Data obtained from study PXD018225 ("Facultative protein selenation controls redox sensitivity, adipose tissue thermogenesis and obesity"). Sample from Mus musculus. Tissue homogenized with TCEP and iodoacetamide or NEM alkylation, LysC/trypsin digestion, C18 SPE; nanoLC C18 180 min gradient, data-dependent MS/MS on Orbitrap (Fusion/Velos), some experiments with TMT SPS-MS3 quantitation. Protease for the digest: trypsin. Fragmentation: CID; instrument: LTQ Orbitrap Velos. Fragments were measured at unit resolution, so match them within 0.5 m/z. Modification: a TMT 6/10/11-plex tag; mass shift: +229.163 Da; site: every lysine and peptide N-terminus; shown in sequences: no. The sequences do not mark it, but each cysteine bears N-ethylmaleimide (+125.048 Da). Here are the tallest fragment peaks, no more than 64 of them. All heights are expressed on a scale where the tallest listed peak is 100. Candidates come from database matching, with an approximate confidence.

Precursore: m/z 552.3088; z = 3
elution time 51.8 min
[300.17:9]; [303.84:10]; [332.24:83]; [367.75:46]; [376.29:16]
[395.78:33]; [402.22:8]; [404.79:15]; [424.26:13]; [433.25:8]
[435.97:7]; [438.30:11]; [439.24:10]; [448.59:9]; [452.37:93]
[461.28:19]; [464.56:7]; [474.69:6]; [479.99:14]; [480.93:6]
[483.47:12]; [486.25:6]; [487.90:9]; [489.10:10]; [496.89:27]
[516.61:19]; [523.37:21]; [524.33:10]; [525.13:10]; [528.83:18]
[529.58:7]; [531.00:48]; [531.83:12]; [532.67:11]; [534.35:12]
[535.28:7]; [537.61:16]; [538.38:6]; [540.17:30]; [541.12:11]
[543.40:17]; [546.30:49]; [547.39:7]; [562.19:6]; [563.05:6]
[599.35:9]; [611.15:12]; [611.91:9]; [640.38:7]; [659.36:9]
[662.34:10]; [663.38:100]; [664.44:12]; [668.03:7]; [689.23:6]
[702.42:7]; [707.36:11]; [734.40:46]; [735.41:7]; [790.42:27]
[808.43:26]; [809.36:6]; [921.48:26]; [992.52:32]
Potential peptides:
1. FGMAATLAGT[-18.0106]M[+15.9949]K (confidence 90%)
Mods: dehydration on T10 and oxidation on M11 | Theoretical neutral mass: 1653.8988 Da | Precursor error: +3.5 ppm | Protein match: Very long-chain specific acyl-CoA dehydrogenase, mitochondrial (Acadvl, P50544) | Position in protein: 343-354 | Taxon: Mus musculus
Ions assigned:
y3^2: 303.84
y4^2: 332.24
y5^2: 367.75
y1: 376.29
b6-H2O^2: 395.78
b6^2: 404.79
y6^2: 424.26
b7-H2O^2: 452.37
b7^2: 461.28
y7^2: 474.69
b8-H2O^2: 487.90
b8^2: 496.89
y2: 523.37
y2+i: 524.33
y4: 663.38
y4+i: 664.44
b5: 707.36
y5: 734.40
y5+i: 735.41
b6-H2O: 790.42
b6: 808.43
b6+i: 809.36
b7: 921.48
b8: 992.52